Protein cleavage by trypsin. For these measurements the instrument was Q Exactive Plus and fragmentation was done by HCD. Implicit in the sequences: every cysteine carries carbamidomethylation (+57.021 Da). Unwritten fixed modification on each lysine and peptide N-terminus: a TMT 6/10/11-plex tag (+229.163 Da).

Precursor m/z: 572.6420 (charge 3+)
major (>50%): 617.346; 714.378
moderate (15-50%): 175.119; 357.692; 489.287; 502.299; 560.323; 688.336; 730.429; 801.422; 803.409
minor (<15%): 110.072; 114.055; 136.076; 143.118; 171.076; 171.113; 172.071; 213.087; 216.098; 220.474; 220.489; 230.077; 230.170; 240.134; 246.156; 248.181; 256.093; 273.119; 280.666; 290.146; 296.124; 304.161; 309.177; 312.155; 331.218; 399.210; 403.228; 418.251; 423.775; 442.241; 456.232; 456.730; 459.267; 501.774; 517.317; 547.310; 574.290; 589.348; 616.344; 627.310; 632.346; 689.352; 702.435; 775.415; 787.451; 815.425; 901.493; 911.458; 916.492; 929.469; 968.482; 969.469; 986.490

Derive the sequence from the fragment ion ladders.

The neutral mass is 1714.904 Da for the 3+ precursor at m/z 572.6420.

y series from the C-terminal end, starting value H2O + H+ (19.018):
y1 175.119: +156.101 = R
y2 290.146: +115.027 = D
y3 403.228: +113.082 = L/I
y4 502.299: +99.071 = V
y6 714.378: +212.079 = perhaps D + P (order unknown)
y7 815.425: +101.047 = T
y8 929.469: +114.044 = N
y9 986.490: +57.021 = G
MH+ exceeds the last y ion by 729.42, corresponding to a gap of unknown composition

The b-ion series, read from the N-terminus, with a start of 1.007 (one proton):
b1 331.218: +330.211 = T with the terminal +229.16
b2 418.251: +87.033 = S
b3 489.287: +71.036 = A
b4 560.323: +71.036 = A
b5 617.346: +57.023 = G
b6 730.429: +113.083 = L/I
b7 787.451: +57.022 = G
b8 901.493: +114.042 = N

Result: TSAAGLGNT(212.079 Da)VLDR, incomplete where a mass is shown. L stands for leucine or isoleucine, which have the same mass.

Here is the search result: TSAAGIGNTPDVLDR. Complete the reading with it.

212.079 = PD (calculated 212.080)
Calculated mass 1714.905 Da; observed 1714.904 Da.

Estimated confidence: 99%
Assigned peaks: 617.346: b5, 714.378: y6, 175.119: y1, 502.299: y4, 730.429: b6, 560.323: b4, 489.287: b3, 357.692: y6^2, 787.451: b7, 986.490: y9, 969.469: y9-17, 403.228: y3, 273.119: y2-17, 399.210: y7-18^2, 230.170: cleaved tag, 172.071: int. GN, 968.482: y9-18, 901.493: b8, 702.435: a6, 216.098: int. NT, 213.087: int. PD, 418.251: b2, 290.146: y2, 929.469: y8, 815.425: y7, 143.118: int. GI-28, 456.730: y8-18^2+i, 456.232: y8-18^2, 312.155: int. PDV, 331.218: b1, 589.348: a5, 911.458: y8-18, 171.113: int. GI